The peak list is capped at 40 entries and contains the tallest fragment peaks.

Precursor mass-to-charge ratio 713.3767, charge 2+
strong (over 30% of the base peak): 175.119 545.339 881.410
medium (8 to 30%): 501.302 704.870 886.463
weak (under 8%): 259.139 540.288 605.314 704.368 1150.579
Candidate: AGAPSRPEDIGVTR
Probability correct: 0.90
Formula: C59H100N20O21
Precursor mass error: +1.2 ppm
Explained intensity: 89%
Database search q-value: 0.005
Neutral mass: 1424.739 Da
Labelled peaks:
- 175.119: y1
- 259.139: y2-17
- 540.288: b6
- 545.339: y5
- 605.314: y11-17^2
- 704.368: precursor-18^2
- 881.410: b9
- 886.463: y8
- 1150.579: b12

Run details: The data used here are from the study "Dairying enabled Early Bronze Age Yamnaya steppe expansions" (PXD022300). Sample details: organism: Homo sapiens; material: dental calculus (ancient). The peptides come from proteins digested with trypsin. Instrument of acquisition: Q Exactive HF.